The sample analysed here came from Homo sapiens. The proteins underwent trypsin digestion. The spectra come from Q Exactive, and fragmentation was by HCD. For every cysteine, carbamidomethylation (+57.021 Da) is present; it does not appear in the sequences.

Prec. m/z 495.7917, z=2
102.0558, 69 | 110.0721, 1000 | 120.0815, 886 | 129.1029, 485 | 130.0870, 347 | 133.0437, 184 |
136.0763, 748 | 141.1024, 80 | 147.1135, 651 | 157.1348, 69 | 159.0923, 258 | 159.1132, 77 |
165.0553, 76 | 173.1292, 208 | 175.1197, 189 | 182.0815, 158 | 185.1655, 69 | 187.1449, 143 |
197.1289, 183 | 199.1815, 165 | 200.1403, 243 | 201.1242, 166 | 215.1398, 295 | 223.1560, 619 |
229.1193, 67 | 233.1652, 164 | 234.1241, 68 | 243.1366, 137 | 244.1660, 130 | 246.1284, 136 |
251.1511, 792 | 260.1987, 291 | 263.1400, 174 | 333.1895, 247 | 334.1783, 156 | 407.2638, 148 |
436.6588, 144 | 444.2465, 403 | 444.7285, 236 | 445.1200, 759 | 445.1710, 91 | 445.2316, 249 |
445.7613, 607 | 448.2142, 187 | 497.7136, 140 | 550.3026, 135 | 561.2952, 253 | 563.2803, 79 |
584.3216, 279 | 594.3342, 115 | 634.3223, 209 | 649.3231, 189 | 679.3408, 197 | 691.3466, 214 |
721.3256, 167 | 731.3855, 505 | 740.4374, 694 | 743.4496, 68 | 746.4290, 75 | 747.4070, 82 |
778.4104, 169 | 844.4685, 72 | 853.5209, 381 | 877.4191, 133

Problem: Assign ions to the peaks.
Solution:
- y1, 147.1135
- y2, 260.1987
- y3, 407.2638
- y6, 740.4374
- y7, 853.5209
- b2, 251.1511
- b5, 584.3216
- b6, 731.3855
- b7, 844.4685
- y1-H2O, 129.1029
- y1-NH3, 130.0870
- a2, 223.1560
- internal LGY, 334.1783
- immonium H, 110.0721
- immonium F, 120.0815
- immonium Y, 136.0763

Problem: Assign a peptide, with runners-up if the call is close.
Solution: HLGYLFLK (prob. 0.98)

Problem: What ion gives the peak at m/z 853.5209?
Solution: Ion: y7. m/z: 853.5209. Corresponds to the last 7 residues (LGYLFLK), charge 1+.

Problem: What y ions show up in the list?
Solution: y1, y2, y3, y6 and y7.